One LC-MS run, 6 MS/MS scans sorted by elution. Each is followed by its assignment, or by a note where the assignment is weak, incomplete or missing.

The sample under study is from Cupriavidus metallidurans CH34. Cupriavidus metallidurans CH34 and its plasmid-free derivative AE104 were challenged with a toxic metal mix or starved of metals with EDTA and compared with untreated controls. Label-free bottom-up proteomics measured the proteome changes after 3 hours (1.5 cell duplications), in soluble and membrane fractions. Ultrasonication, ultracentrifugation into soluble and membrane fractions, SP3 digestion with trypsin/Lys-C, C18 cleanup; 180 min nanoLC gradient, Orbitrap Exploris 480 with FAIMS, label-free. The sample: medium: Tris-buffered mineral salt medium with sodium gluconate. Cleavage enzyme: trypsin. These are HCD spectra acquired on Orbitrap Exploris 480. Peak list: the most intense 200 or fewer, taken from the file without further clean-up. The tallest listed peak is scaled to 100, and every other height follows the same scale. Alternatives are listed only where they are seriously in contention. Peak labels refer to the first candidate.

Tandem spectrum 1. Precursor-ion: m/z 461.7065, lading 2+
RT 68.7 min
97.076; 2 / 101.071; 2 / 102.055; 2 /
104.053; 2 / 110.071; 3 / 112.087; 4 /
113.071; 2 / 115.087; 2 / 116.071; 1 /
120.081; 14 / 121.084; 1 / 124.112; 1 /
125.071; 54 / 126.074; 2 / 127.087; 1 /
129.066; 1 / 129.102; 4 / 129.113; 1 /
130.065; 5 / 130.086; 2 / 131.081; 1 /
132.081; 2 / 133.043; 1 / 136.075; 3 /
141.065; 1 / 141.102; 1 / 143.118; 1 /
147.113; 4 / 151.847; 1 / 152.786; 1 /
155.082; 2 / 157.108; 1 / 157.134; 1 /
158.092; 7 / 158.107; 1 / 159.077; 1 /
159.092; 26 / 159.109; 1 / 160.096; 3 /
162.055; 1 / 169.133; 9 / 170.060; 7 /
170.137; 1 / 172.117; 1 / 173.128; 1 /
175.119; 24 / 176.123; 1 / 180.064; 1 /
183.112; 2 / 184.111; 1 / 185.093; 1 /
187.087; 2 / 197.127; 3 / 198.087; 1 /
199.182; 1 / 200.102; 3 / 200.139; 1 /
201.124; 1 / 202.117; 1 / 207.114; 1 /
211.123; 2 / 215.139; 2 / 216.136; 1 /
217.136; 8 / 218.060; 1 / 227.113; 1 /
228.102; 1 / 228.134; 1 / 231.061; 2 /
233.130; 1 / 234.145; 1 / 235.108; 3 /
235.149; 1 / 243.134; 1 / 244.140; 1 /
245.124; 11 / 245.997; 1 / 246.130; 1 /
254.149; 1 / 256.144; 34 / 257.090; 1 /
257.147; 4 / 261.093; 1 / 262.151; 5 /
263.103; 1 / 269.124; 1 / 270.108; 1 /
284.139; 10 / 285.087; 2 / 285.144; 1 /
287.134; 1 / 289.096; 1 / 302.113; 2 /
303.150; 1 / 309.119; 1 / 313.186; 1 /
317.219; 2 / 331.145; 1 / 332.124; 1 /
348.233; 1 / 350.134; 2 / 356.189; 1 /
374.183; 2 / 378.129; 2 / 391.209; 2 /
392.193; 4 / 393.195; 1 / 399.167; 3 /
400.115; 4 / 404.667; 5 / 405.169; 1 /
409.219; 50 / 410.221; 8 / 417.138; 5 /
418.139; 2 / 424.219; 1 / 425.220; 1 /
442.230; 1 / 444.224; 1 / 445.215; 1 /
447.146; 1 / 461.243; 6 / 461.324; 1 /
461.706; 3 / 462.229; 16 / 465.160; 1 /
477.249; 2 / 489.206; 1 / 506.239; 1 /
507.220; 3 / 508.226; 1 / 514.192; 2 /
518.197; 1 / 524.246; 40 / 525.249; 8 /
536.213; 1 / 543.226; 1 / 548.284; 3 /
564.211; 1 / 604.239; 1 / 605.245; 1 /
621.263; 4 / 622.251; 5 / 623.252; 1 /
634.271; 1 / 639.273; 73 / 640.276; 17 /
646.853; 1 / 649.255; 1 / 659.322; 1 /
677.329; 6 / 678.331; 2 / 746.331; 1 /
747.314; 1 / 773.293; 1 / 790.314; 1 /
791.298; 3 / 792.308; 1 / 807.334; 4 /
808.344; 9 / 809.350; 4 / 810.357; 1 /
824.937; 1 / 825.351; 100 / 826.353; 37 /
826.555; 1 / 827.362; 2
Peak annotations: 175.119 = y1, 262.151 = y2, 409.219 = y3, 524.246 = y4, 639.273 = y5, 825.351 = y6, 284.139 = b2, 399.167 = b3, 514.192 = b4, 157.108 = y1-H2O, 158.092 = y1-NH3, 244.140 = y2-H2O, 245.124 = y2-NH3, 391.209 = y3-H2O, 392.193 = y3-NH3, 506.239 = y4-H2O, 507.220 = y4-NH3, 621.263 = y5-H2O, 622.251 = y5-NH3, 807.334 = y6-H2O, 404.667 = y6-NH3 2+, 256.144 = a2, 461.706 = prec 2+, 207.114 = FS-CO internal, 231.061 = DD internal, 235.108 = FS internal, 263.103 = DF internal, 302.113 = WD internal, 332.124 = DFS-H2O internal, 350.134 = DFS internal, 378.129 = DDF internal, 417.138 = WDD internal, 465.160 = DDFS internal, 564.211 = WDDF internal, 112.087 = imm R-NH3, 120.081 = imm F, 129.113 = imm R, 159.092 = imm W, 121.084 = imm F 13C, 160.096 = imm W 13C, 176.123 = y1 13C, 246.130 = y2-NH3 13C, 257.147 = a2 13C, 285.144 = b2 13C, 393.195 = y3-NH3 13C, 405.169 = y6-NH3 2+ 13C, 410.221 = y3 13C, 418.139 = WDD internal 13C, 508.226 = y4-NH3 13C, 525.249 = y4 13C, 623.252 = y5-NH3 13C, 640.276 = y5 13C, 826.353 = y6 13C, 827.362 = y6 13C2
Leading candidate: PWDDFSR (99%)
Monoisotopic mass: 921.3981 Da
Precursor error: +0.4 ppm
Matched intensity: 69%
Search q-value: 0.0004
Protein's organism: Cupriavidus metallidurans
Termini: one end was not made by the enzyme
Order not shown by the fragments: none

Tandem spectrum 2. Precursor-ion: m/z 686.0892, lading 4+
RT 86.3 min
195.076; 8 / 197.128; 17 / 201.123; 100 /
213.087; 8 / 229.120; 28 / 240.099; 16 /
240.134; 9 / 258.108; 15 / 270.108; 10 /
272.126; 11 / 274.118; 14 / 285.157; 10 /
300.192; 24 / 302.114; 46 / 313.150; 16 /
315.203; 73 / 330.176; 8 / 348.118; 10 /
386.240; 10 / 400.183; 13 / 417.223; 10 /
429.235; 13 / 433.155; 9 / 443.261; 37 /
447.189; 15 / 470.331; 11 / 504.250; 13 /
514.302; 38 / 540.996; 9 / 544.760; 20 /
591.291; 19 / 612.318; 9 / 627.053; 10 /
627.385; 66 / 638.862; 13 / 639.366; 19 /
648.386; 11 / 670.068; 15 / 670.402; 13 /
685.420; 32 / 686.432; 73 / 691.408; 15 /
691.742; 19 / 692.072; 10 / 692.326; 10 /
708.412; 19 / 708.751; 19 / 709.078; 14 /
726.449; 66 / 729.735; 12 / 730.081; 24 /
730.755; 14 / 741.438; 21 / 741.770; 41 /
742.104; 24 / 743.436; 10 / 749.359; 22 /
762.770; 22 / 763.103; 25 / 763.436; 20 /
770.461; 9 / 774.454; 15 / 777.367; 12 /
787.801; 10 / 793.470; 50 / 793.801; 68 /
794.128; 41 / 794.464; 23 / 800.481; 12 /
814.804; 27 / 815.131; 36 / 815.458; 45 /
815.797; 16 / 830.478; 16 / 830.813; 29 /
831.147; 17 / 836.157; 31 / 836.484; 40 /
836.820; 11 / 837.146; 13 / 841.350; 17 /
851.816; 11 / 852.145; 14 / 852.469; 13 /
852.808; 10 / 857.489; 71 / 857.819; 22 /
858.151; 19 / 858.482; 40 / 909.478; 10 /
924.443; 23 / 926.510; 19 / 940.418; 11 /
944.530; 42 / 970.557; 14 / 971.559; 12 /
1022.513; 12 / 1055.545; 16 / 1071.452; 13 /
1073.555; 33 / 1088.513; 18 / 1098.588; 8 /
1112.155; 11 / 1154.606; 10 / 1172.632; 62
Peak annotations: 417.223 = y4, 504.250 = y5, 591.291 = y6, 692.326 = y7, 749.359 = y8, 544.760 = y12 2+, 1088.513 = b11, 213.087 = b2-H2O, 270.108 = b3-H2O
Leading candidate: ETGAPVVFDATHSVQLPGGQGTSSGGQR picked at isotope +1 (90%)
Monoisotopic mass: 2739.3212 Da
Matched intensity: 5%
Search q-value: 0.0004
Protein's organism: Cupriavidus metallidurans
Order not shown by the fragments: E1-T11, H12-L16, P17-Q20, G25-R28

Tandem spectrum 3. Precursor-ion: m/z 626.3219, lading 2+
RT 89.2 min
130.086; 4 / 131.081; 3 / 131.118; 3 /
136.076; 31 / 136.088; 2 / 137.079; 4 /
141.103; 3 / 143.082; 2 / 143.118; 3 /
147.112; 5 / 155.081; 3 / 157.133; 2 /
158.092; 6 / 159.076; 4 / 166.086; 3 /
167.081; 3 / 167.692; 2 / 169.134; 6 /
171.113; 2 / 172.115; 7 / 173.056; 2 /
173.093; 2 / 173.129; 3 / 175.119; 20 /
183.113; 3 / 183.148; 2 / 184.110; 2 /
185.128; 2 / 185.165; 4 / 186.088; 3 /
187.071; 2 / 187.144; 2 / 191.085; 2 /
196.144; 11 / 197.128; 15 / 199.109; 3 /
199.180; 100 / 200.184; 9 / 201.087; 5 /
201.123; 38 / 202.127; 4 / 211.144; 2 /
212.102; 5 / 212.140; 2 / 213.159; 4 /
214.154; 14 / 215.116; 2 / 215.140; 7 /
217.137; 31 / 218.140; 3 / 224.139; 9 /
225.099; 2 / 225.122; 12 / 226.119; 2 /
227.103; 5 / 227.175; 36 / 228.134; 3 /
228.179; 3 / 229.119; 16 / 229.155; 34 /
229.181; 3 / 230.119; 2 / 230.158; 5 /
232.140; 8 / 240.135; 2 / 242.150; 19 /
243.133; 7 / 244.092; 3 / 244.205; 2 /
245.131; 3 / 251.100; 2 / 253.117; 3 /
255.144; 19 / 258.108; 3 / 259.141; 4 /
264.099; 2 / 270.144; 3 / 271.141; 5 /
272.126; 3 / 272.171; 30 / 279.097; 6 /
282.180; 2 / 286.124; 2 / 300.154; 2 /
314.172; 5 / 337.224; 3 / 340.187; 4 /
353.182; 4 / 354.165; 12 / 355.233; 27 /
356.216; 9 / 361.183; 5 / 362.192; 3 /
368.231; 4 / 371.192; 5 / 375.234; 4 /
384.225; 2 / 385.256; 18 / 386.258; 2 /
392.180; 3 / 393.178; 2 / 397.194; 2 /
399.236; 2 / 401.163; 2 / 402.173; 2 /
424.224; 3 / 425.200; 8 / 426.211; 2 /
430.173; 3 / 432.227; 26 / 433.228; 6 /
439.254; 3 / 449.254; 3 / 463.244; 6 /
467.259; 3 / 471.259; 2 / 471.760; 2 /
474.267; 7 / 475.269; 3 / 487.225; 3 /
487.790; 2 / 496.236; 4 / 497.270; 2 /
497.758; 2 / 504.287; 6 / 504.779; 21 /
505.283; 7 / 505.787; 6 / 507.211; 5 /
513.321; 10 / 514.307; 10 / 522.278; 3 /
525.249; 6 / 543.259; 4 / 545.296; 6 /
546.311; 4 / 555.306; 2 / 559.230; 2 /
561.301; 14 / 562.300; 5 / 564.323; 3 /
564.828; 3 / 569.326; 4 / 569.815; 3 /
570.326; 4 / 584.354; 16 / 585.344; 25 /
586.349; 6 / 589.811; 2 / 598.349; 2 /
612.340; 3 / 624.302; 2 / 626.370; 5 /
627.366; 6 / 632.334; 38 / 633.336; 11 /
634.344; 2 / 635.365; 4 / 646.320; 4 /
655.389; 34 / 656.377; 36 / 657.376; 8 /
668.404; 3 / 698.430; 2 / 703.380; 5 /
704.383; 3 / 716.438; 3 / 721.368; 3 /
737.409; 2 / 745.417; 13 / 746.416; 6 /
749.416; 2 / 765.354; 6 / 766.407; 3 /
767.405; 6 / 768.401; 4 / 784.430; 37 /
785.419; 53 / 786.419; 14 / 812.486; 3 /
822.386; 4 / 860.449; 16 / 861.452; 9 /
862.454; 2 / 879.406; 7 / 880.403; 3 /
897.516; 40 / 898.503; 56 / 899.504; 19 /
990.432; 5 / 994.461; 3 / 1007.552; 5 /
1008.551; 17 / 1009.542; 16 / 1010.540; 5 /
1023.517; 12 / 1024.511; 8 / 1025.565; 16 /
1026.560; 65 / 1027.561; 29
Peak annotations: 175.119 = y1, 375.234 = y3, 504.287 = y4, 561.301 = y5, 632.334 = y6, 745.417 = y7, 860.449 = y8, 1023.517 = y9, 229.119 = b2, 392.180 = b3, 507.211 = b4, 158.092 = y1-NH3, 259.141 = y2-NH3, 201.123 = a2, 136.076 = imm Y, 137.079 = imm Y 13C, 202.127 = a2 13C, 230.119 = b2 13C, 562.300 = y5 13C, 633.336 = y6 13C, 634.344 = y6 13C2, 746.416 = y7 13C, 861.452 = y8 13C, 862.454 = y8 13C2
Leading candidate: DLYDIAGEVTR (90%)
Monoisotopic mass: 1250.6143 Da
Precursor error: +11.9 ppm
Matched intensity: 16%
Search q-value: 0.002
Protein's organism: Cupriavidus metallidurans
Order not shown by the fragments: D1-L2, V9-T10

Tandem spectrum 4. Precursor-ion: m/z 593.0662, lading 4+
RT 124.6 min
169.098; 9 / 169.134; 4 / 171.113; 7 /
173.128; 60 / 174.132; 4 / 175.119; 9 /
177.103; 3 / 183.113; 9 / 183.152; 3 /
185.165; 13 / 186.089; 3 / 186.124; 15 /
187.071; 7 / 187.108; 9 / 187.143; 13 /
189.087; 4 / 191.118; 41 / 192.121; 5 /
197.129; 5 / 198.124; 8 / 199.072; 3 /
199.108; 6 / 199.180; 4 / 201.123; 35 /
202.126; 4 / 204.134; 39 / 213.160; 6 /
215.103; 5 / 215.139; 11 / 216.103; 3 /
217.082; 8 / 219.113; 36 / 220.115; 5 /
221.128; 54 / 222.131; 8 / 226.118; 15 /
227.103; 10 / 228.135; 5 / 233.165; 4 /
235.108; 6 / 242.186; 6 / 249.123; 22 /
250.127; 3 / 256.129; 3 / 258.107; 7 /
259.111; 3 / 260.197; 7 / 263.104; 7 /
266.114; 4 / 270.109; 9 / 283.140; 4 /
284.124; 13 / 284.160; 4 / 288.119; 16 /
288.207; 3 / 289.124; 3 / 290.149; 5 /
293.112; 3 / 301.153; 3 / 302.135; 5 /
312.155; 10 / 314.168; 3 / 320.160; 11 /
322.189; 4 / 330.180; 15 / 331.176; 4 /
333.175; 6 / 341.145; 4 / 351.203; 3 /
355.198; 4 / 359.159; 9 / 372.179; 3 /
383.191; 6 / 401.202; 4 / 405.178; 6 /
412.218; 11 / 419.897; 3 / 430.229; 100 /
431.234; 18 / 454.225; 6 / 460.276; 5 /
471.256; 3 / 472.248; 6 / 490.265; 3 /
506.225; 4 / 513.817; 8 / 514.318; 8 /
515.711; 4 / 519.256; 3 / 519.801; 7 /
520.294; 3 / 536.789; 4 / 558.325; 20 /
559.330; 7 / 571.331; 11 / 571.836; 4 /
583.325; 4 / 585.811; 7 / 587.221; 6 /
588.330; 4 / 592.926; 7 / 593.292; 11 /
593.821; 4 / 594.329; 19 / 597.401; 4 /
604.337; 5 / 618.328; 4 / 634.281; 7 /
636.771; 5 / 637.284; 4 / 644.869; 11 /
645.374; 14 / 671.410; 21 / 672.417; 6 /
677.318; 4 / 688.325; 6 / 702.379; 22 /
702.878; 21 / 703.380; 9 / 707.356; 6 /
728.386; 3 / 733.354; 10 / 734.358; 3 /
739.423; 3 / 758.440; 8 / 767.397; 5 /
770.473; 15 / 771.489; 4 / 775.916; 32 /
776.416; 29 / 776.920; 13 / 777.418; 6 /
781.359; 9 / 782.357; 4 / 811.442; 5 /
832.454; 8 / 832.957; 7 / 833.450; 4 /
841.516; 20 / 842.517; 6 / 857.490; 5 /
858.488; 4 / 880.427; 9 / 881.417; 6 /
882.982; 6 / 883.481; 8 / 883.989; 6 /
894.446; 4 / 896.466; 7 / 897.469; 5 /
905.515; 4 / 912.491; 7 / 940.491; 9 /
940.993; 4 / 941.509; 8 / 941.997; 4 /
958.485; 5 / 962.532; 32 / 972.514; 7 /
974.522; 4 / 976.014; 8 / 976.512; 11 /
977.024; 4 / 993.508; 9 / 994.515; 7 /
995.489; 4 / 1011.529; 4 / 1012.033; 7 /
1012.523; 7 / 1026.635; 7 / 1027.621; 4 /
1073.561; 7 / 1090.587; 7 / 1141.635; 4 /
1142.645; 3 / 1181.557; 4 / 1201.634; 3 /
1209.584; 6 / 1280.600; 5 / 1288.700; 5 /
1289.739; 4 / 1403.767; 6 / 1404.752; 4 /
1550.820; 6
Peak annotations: 204.134 = y2, 333.175 = y3, 430.229 = y4, 558.325 = y5, 671.410 = y6, 770.473 = y7, 841.516 = y8, 1026.635 = y9, 513.817 = y9 2+, 571.331 = y10 2+, 644.869 = y11 2+, 1403.767 = y12, 702.379 = y12 2+, 1550.820 = y13, 775.916 = y13 2+, 832.454 = y14 2+, 882.982 = y15 2+, 940.491 = y16 2+, 976.014 = y17 2+, 1011.529 = y18 2+, 201.123 = b2, 490.265 = b5, 186.124 = y2-H2O, 187.108 = y2-NH3, 412.218 = y4-H2O, 767.397 = y13-NH3 2+, 183.113 = b2-H2O, 330.180 = b3-H2O, 472.248 = b5-H2O, 688.325 = b7-H2O, 173.128 = a2, 171.113 = AV internal, 185.165 = VL-CO internal, 187.071 = AD internal, 187.143 = TL-CO internal, 189.087 = DT-CO internal, 191.118 = FA-CO internal, 197.129 = TL-H2O internal, 199.072 = DT-H2O internal, 199.108 = PE-CO internal, 213.160 = VL internal, 215.139 = TL internal, 217.082 = DT internal, 219.113 = FA internal, 221.128 = TF-CO internal, 227.103 = PE internal, 235.108 = FD-CO internal, 242.186 = LK internal, 249.123 = TF internal, 258.107 = AAD internal, 263.104 = FD internal, 266.114 = PEG-H2O internal, 270.109 = ADT-H2O internal, 284.124 = PEG internal, 288.119 = ADT internal, 290.149 = FAA internal, 301.153 = DK(cam) internal, 320.160 = TFA internal, 355.198 = KPE internal, 359.159 = AADT internal, 401.202 = ADTL internal, 405.178 = FAAD internal, 471.256 = DK(cam)AV internal, 519.256 = FDK(cam)A internal, 174.132 = a2 13C, 192.121 = FA-CO internal 13C, 202.126 = b2 13C, 220.115 = FA internal 13C, 222.131 = TF-CO internal 13C, 250.127 = TF internal 13C, 259.111 = AAD internal 13C, 289.124 = ADT internal 13C, 431.234 = y4 13C, 514.318 = y9 2+ 13C, 559.330 = y5 13C, 571.836 = y10 2+ 13C, 645.374 = y11 2+ 13C, 672.417 = y6 13C, 702.878 = y12 2+ 13C, 703.380 = y12 2+ 13C2, 776.416 = y13 2+ 13C, 776.920 = y13 2+ 13C2, 777.418 = y13 2+ 13C3, 832.957 = y14 2+ 13C, 842.517 = y8 13C, 883.481 = y15 2+ 13C, 883.989 = y15 2+ 13C2, 940.993 = y16 2+ 13C, 976.512 = y17 2+ 13C, 1012.033 = y18 2+ 13C
Leading candidate: VTFAADTLFDFDK(cam)AVLKPEGK (90%)
Monoisotopic mass: 2368.2315 Da
Precursor error: +1.8 ppm
Matched intensity: 68%
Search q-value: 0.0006
Protein's organism: Cupriavidus metallidurans
Order not shown by the fragments: V1-T2, G20-K21

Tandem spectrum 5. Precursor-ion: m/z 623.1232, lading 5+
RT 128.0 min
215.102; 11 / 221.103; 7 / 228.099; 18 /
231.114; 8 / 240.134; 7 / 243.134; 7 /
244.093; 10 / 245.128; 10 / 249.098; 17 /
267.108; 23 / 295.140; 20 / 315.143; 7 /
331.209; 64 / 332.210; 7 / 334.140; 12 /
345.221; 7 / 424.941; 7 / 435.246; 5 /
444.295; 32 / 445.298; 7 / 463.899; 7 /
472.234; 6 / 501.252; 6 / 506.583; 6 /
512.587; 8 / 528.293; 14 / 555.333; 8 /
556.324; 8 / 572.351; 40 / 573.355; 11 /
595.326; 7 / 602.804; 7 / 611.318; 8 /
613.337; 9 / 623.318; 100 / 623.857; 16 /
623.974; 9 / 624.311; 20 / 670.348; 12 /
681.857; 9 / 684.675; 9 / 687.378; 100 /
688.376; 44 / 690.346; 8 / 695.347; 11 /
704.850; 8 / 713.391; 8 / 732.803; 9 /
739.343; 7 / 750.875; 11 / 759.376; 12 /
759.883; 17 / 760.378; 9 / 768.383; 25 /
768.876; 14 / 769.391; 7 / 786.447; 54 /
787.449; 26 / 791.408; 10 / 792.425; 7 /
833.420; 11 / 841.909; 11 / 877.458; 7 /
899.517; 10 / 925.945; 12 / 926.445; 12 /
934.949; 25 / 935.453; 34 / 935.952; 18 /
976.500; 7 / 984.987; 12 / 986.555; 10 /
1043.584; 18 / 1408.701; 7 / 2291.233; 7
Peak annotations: 331.209 = y3, 444.295 = y4, 572.351 = y5, 687.378 = y6, 786.447 = y7, 986.555 = y9, 1043.584 = y10, 267.108 = b2, 611.318 = b10 2+, 768.383 = b12 2+, 512.587 = b12 3+, 841.909 = b13 2+, 934.949 = b15 2+, 690.346 = b17 3+, 670.348 = y6-NH3, 249.098 = b2-H2O, 602.804 = b10-NH3 2+, 695.347 = b11-H2O 2+, 759.376 = b12-H2O 2+, 925.945 = b15-H2O 2+, 215.102 = DV internal, 244.093 = DQ internal, 315.143 = QW internal, 334.140 = FAD internal, 332.210 = y3 13C, 445.298 = y4 13C, 573.355 = y5 13C, 688.376 = y6 13C, 759.883 = b12-H2O 2+ 13C, 760.378 = b12-H2O 2+ 13C2, 787.449 = y7 13C, 926.445 = b15-H2O 2+ 13C, 935.453 = b15 2+ 13C, 935.952 = b15 2+ 13C2
Leading candidate: EHKDLN(deam)KLNQWQFADVTGSLVDQLGVR (45%) or EHKDLNKLN(deam)QWQFADVTGSLVDQLGVR (40%) or EHKDLNKLNQ(deam)WQFADVTGSLVDQLGVR (10%)
The doubt is over which residue is modified.
Protein's organism: Cupriavidus metallidurans

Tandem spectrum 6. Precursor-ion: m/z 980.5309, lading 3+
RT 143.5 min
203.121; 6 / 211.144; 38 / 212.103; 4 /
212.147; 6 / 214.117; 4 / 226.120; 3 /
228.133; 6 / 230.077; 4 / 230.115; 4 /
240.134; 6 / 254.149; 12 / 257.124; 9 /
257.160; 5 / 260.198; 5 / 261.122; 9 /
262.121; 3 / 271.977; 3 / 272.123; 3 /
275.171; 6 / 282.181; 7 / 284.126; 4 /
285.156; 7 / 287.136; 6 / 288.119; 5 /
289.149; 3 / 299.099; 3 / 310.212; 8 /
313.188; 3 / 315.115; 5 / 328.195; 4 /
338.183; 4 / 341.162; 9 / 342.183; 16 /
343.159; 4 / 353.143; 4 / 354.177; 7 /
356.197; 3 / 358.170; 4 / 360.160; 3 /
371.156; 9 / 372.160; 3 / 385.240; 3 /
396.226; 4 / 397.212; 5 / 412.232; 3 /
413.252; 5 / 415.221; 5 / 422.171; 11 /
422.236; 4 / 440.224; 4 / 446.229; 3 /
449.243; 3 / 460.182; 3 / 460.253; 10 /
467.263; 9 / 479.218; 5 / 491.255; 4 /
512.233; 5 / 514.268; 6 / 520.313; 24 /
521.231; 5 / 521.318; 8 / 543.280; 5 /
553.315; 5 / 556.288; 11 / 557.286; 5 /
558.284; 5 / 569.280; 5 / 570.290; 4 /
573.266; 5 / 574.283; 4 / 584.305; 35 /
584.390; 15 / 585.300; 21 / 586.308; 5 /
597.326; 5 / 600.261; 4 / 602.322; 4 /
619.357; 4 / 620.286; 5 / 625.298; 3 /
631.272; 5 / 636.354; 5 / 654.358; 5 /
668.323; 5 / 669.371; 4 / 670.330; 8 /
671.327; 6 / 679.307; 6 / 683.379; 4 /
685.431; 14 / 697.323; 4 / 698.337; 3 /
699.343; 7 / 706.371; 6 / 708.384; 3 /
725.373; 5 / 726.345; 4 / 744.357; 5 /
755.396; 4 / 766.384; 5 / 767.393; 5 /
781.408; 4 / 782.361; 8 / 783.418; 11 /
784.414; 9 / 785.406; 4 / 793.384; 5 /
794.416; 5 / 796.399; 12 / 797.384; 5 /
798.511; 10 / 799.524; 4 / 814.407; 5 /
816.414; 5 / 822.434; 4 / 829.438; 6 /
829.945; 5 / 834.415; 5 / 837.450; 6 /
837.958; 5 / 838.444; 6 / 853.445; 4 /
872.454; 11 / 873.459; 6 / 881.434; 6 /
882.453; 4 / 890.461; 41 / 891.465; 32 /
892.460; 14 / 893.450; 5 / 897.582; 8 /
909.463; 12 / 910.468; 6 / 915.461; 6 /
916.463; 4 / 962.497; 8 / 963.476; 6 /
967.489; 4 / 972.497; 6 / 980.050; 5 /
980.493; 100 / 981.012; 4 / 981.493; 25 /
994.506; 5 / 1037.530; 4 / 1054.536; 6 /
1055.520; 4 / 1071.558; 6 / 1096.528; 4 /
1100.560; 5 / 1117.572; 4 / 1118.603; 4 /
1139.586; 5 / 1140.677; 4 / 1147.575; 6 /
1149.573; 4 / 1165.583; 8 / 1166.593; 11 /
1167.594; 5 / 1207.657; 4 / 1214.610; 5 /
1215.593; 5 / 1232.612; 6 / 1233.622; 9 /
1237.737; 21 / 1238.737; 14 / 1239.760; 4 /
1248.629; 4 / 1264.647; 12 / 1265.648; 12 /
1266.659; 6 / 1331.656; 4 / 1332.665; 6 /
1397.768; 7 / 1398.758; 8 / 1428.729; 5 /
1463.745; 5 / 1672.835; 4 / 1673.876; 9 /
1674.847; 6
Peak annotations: 275.171 = y2, 685.431 = y6, 798.511 = y7, 897.582 = y8, 1140.677 = y10, 1237.737 = y11, 619.357 = y11 2+, 1397.768 = y12, 385.240 = b4, 915.461 = b9, 972.497 = b10, 1071.558 = b11, 1428.729 = b15, 257.160 = y2-H2O, 1118.603 = y21-NH3 2+, 254.149 = b3-H2O, 597.326 = b6-H2O, 1054.536 = b11-NH3, 916.463 = b9 13C, 1238.737 = y11 13C
Leading candidate: VTALETAQTGVTANAIC(cam)PGWVLTPLVQK picked at isotope +1 (90%)
Monoisotopic mass: 2937.5634 Da
Matched intensity: 11%
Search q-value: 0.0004
Protein's organism: Cupriavidus metallidurans
Order not shown by the fragments: V1-L4, E5-T9, T12-A15, G19-W20, T23-V26, Q27-K28